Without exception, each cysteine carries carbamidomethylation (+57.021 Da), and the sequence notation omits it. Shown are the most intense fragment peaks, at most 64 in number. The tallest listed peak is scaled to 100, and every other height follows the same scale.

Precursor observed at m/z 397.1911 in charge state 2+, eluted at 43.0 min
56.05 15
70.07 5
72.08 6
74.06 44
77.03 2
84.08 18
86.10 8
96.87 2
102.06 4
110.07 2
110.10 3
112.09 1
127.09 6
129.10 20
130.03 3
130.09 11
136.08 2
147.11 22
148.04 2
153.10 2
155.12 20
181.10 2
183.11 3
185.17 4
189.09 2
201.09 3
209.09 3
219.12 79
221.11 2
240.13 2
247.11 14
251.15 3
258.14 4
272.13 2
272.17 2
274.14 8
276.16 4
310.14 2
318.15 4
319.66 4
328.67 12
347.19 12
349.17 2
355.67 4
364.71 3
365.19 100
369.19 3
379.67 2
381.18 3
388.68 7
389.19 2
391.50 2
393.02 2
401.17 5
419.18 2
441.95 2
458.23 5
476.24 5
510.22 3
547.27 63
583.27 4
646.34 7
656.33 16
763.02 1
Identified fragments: y1 +K = 147.11, y2 +E = 276.16, y3 +A = 347.19, y4 +E = 476.24, y5 +A = 547.27, y5++ = 274.14, y6 +V = 646.34, b2 +M[Oxidation]V = 247.11, b3 +A = 318.15, y1-H2O = 129.10, y1-NH3 = 130.09, y2-H2O = 258.14, y4-H2O = 458.23, b2-CH4SO = 183.11, b6-CH4SO = 583.27, a2 = 219.12, precursor-CH4SO++ = 365.19, precursor-NH3++ = 388.68, int(AE) = 201.09, int(AEA) = 272.13, int(AEAE) = 401.17, immonium V = 72.08, immonium K-NH3 = 84.08, immonium E = 102.06
Candidate: M[Oxidation]VAEAEK
ID confidence: very high, 99%
Modified residues: oxidation on M1
Elemental formula: C32H56N8O13S
Theoretical neutral mass: 792.3688 Da
Cleavages seen: 6 of 6
Neutral mass: 792.368 Da
Residues whose order the peaks leave open: none

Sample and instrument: Organism: Saccharomyces cerevisiae. Recorded for this sample: treatment: anti-FLAG pull-down (bait Xrn1-FLAG); extract: SDS-PAGE in-gel tryptic digest. Protein cleavage by trypsin. Mass spectrometer: Q Exactive. Fragmentation method: HCD.